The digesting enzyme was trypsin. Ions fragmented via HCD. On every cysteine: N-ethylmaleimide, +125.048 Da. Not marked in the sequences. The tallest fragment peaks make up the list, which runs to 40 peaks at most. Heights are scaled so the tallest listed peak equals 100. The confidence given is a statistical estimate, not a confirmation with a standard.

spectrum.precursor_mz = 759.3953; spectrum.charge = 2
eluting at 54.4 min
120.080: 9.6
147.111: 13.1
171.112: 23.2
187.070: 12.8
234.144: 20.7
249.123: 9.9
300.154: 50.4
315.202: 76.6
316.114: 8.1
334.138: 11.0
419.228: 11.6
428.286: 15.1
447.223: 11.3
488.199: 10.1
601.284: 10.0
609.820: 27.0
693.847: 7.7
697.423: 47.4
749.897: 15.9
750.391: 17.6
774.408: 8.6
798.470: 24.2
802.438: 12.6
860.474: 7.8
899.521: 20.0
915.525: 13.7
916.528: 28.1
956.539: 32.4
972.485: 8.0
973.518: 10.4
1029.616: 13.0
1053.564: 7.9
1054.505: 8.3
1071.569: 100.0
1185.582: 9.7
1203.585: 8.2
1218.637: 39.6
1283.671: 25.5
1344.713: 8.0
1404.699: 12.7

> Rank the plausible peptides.
IGEFDGTTPTALPAK
Probability correct: 99%

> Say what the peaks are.
m/z 120.080: imm F
m/z 147.111: y1
m/z 171.112: b2
m/z 187.070: int GE
m/z 300.154: b3
m/z 315.202: y3
m/z 334.138: int GEF
m/z 419.228: a4
m/z 428.286: y4
m/z 447.223: b4
m/z 609.820: y12++
m/z 693.847: y14-H2O++
m/z 697.423: y7
m/z 750.391: prec-H2O++
m/z 798.470: y8
m/z 899.521: y9
m/z 956.539: y10
m/z 1053.564: y11-H2O
m/z 1071.569: y11
m/z 1185.582: b12-H2O
m/z 1203.585: b12
m/z 1218.637: y12
m/z 1404.699: y14

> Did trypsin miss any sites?
The peptide contains none.

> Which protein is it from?
BY PROTMAP: gi|342319741|gb|EGU11688.1| Proteophosphoglycan ppg4 [Rhodotorula glutinis ATCC 204091] (FGENESH: predicted gene_6.438, A0A0K3CGH8, Rhodotorula toruloides), residues 142 to 156; number of other genes with the same peptide: 1.

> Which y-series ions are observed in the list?
y1, y3, y4, y7, y8, y9, y10, y11, y12 and y14.